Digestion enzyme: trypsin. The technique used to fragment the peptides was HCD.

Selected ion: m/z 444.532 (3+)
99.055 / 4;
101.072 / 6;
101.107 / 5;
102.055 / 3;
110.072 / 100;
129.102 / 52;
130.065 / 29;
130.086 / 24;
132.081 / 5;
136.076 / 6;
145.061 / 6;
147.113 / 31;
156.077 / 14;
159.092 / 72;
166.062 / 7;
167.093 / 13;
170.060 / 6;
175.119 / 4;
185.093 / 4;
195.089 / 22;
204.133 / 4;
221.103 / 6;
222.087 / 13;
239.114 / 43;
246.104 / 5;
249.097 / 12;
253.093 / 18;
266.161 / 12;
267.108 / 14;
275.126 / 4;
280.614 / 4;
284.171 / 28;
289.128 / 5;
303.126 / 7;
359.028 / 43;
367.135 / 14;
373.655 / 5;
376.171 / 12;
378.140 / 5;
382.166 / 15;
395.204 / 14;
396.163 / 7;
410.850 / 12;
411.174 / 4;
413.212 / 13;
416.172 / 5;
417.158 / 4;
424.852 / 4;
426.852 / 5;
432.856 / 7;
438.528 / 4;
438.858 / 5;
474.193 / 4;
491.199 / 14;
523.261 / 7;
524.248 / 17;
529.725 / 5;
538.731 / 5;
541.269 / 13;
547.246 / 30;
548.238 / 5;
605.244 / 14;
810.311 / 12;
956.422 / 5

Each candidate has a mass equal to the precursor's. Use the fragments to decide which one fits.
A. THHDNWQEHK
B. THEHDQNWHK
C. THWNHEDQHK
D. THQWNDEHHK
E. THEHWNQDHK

Selected: A, THHDNWQEHK.

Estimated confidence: almost certain
Peak identities: imm Q at 101.072, imm K at 101.107, imm E at 102.055, imm H at 110.072, y1-H2O at 129.102, y1-NH3 at 130.086, y1 at 147.113, imm W at 159.092, b2-H2O at 221.103, b2 at 239.114, b4++ at 246.104, EH-H2O internal at 249.097, HD internal at 253.093, y2-H2O at 266.161, EH internal at 267.108, HH internal at 275.126, y2 at 284.171, b5++ at 303.126, HDN internal at 367.135, b3 at 376.171, y3-H2O at 395.204, b6++ at 396.163, y9+++ at 410.850, y3 at 413.212, prec-H2O+++ at 438.528, prec-NH3+++ at 438.858, b4 at 491.199, y4-H2O at 523.261, y4-NH3 at 524.248, y8-NH3++ at 538.731, y4 at 541.269, y8++ at 547.246, b5 at 605.244, y7 at 956.422